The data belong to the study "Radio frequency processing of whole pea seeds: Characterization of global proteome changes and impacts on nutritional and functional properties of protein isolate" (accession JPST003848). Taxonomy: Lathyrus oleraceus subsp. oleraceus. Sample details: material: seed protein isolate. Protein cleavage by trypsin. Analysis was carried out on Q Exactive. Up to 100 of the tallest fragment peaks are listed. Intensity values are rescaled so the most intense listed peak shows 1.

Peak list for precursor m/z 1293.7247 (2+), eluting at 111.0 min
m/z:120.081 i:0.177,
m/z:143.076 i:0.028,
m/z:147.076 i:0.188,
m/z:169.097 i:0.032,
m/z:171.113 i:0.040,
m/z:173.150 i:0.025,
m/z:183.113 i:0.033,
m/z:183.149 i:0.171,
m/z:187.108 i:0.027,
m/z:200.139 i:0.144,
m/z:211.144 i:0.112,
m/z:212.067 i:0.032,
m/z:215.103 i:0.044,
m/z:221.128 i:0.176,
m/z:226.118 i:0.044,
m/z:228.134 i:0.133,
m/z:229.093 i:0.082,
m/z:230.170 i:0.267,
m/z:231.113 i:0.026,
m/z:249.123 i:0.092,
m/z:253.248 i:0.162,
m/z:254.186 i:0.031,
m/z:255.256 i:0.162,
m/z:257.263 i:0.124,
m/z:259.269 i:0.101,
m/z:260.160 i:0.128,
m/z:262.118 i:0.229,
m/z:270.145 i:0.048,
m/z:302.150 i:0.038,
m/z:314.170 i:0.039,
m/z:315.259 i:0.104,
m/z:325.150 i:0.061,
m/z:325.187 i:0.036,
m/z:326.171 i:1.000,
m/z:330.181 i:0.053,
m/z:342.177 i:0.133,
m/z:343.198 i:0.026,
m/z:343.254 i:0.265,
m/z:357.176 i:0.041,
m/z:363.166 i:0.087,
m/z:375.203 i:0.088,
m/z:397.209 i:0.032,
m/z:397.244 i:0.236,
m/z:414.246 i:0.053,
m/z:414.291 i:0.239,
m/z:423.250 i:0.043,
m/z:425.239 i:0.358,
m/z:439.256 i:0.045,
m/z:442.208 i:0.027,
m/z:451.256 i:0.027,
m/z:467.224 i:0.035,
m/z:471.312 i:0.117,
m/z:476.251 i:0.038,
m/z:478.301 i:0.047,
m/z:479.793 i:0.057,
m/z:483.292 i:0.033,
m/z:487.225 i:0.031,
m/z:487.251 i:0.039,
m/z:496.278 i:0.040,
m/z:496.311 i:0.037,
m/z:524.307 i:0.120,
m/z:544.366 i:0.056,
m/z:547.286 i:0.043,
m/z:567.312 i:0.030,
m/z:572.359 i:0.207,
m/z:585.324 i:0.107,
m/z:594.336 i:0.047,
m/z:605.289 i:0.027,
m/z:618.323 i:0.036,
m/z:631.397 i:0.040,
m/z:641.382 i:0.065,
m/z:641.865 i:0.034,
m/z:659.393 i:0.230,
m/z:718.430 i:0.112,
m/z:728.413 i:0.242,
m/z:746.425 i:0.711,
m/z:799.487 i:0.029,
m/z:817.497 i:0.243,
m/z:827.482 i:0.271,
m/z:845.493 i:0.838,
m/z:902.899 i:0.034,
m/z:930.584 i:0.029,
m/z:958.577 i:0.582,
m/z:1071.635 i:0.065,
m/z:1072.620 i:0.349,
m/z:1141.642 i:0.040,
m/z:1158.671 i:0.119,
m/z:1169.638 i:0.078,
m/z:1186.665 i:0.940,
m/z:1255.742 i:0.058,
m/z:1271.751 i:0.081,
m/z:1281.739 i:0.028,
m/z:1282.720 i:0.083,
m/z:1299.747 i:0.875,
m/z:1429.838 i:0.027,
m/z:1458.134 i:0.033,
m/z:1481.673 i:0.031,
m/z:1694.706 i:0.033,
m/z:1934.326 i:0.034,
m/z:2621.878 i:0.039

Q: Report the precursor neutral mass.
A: 2585.435 Da, calculated as (m/z − 1.00728) × 2.

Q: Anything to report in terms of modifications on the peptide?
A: Yes. Modification entry: a TMT 6/10/11-plex tag on the N-terminus.

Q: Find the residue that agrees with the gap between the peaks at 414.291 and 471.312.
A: The step is 57.021; glycine (G) has residue mass 57.021 and matches it.

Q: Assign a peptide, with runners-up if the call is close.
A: [+229.1629]-LAGTSSVINNLPLDVVAATFNLQ
Chance of being right: 0.99

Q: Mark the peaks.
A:
120.08 imm F
147.08 y1+
169.10 int. SV-H2O
171.11 int. VA
183.15 int. LP-CO
187.11 int. SV
200.14 int. IN-CO
211.14 int. LP
215.10 int. DV
221.13 int. TF-CO
228.13 int. IN
229.09 int. NN
230.17 intact tag
231.11 int. TF-H2O
249.12 int. TF
260.16 y2+
262.12 int. FN
314.17 int. DVV
315.26 a1+
325.19 int. NLP
326.17 int. PLD
342.18 int. INN
343.20 int. VAAT
343.25 b1+
357.18 y3-NH3+
363.17 int. TFN
375.20 int. FNL
414.29 b2+
425.24 int. PLDV
439.26 int. LPLD
471.31 b3+
476.25 int. TFNL
524.31 int. PLDVV
544.37 a4+
572.36 b4+
605.29 y5-NH3+
631.40 a5+
641.38 b5-H2O+
659.39 b5+
718.43 a6+
728.41 b6-H2O+
746.43 b6+
817.50 a7+
827.48 b7-H2O+
845.49 b7+
930.58 a8+
958.58 b8+
1072.62 b9+
1158.67 a10+
1169.64 b10-NH3+
1186.67 b10+
1271.75 a11+
1281.74 b11-H2O+
1282.72 b11-NH3+
1299.75 b11+

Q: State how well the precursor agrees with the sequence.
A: Calc. m/z 1293.7207, error +3.1 ppm.